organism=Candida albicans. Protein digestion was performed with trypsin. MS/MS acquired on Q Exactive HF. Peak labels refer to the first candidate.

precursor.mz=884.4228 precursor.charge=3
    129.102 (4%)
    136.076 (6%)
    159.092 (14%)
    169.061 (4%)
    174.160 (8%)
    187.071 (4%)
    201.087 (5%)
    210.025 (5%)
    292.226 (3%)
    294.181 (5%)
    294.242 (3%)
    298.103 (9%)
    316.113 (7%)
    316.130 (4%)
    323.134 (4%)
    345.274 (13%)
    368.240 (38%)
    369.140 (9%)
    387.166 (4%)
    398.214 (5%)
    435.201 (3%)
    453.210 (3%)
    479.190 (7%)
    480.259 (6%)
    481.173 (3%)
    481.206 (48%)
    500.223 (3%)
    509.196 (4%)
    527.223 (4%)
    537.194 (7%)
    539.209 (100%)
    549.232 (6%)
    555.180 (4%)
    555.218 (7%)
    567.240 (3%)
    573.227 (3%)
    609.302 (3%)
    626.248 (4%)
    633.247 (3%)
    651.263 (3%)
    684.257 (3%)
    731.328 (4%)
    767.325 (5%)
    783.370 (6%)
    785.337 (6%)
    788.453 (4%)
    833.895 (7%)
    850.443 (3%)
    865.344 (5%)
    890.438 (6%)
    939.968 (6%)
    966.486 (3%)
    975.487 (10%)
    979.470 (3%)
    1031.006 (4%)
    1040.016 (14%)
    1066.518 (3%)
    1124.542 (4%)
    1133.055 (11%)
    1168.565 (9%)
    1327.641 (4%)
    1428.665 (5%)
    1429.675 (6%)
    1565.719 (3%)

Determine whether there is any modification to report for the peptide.
The answer is no.

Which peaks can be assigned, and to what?
y2 +FK 294.181 | y3 +W 480.259 | y4 +E 609.302 | y6 +QL 850.443 | y8 +SE 1066.518 | y10 +FN 1327.641 | y11 +T 1428.665 | y12 +H 1565.719 | y12(2+) 783.370 | y13(2+) +T 833.895 | y14(2+) +L 890.438 | y15(2+) +V 939.968 | y16(2+) +A 975.487 | y17(2+) +E 1040.016 | y18(2+) +W 1133.055 | y19(2+) +A 1168.565 | b2 +EG 187.071 | b3 +E 316.113 | b5 +AW 573.227 | y1-18 129.102 | y16-18(2+) 966.486 | y17-18(2+) 1031.006 | y18-17(2+) 1124.542 | b2-18 169.061 | b3-18 298.103 | b4-18 369.140 | b5-18 555.218 | b6-18 684.257 | EAW internal 387.166 | HTFN internal 500.223 | immonium W 159.092 | y11 isotope 1429.675

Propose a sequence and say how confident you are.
{"EGEAWEAVLTHTFNSEQLEWFK": 0.99}

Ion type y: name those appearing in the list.
y2, y3, y4, y6, y8, y10, y11, y12, y13, y14, y15, y16, y17, y18 and y19.

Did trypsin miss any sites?
Count: 0.

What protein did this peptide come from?
Aconitate hydratase, mitochondrial (ACO1, P82611), residues 744 to 765.